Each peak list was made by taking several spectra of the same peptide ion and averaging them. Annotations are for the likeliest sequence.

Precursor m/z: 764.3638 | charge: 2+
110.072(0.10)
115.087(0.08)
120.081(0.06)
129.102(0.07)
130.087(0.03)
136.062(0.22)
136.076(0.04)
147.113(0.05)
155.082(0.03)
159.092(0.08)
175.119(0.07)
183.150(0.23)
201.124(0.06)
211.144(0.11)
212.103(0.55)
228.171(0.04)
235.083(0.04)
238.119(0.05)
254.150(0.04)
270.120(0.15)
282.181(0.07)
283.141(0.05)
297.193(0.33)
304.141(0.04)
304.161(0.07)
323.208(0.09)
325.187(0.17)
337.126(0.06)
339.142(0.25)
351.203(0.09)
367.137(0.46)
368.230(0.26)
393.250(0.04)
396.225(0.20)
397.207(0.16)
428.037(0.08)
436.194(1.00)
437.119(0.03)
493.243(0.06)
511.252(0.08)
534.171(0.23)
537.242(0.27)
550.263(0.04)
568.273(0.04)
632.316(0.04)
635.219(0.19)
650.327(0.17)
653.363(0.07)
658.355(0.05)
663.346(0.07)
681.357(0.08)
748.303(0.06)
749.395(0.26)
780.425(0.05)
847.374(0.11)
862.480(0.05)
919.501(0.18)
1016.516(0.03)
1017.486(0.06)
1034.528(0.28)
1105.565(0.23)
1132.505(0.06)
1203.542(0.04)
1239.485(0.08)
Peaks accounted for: 270.120 is y2 +HN | 437.119 is y3 +S[Phospho] | 534.171 is y4 +P | 635.219 is y5 +T | 748.303 is y6 +I | 847.374 is y7 +V | 1017.486 is y9 +GI | 1132.505 is y10 +D | 1203.542 is y11 +A | 212.103 is b3 +GGP | 325.187 is b4 +L | 396.225 is b5 +A | 511.252 is b6 +D | 568.273 is b7 +G | 681.357 is b8 +I | 780.425 is b9 +V | 339.142 is y3-H3PO4 | 436.194 is y4-H3PO4 | 537.242 is y5-H3PO4 | 650.327 is y6-H3PO4 | 749.395 is y7-H3PO4 | 862.480 is y8-H3PO4 | 919.501 is y9-H3PO4 | 1034.528 is y10-H3PO4 | 1105.565 is y11-H3PO4 | 658.355 is y13-H3PO4++ | 493.243 is b6-H2O | 550.263 is b7-H2O | 663.346 is b8-H2O | 297.193 is a4 | 368.230 is a5 | 653.363 is a8 | 155.082 is GP internal | 183.150 is PL-CO internal | 211.144 is PL internal | 282.181 is PLA internal | 397.207 is PLAD internal | 110.072 is H immonium
Peptide call: GGPLADGIVITPS[Phospho]HN
Estimated confidence: 0.99
Mods: phosphorylation on S13
Theoretical neutral mass: 1526.7130 Da
Protein: Phosphoglucomutase (pgm, P36938)
Protein positions: 134-148
Species: Escherichia coli
Residues the ladder does not order: G1-P3, H14-N15

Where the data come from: This sample is of Escherichia coli origin. MS2 fragmentation method: HCD.